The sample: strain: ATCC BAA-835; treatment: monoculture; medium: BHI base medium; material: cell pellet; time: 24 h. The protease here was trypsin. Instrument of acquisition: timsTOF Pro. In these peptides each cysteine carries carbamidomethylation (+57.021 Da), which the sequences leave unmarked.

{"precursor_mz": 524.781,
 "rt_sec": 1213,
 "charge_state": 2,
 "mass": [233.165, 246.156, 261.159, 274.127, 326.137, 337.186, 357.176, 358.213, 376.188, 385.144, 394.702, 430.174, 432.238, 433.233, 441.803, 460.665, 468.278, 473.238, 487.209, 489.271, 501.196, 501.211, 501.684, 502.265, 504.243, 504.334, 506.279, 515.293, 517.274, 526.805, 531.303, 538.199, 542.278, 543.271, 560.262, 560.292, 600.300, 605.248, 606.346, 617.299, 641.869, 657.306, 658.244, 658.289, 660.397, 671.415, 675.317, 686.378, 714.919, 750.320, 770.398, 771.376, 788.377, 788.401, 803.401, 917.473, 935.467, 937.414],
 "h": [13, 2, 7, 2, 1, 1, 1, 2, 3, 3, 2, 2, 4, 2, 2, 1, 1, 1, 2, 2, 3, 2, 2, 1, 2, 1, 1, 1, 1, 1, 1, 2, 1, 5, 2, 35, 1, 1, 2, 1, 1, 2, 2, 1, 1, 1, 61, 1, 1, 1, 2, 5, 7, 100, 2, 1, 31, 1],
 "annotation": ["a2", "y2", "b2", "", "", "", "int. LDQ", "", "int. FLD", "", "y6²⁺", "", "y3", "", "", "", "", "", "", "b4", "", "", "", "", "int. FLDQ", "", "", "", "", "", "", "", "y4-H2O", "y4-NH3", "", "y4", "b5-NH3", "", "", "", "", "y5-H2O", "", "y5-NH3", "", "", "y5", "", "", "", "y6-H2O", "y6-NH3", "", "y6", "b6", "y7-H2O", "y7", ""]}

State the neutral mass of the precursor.
1047.547 Da, found by subtracting 1.00728 from the m/z and multiplying the difference by 2.

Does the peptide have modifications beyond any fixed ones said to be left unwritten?
No reportable modification.

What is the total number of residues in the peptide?
8 residues long.

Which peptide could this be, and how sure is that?
LFLDQWAR
Probability correct: 0.99
Other possibilities: nothing close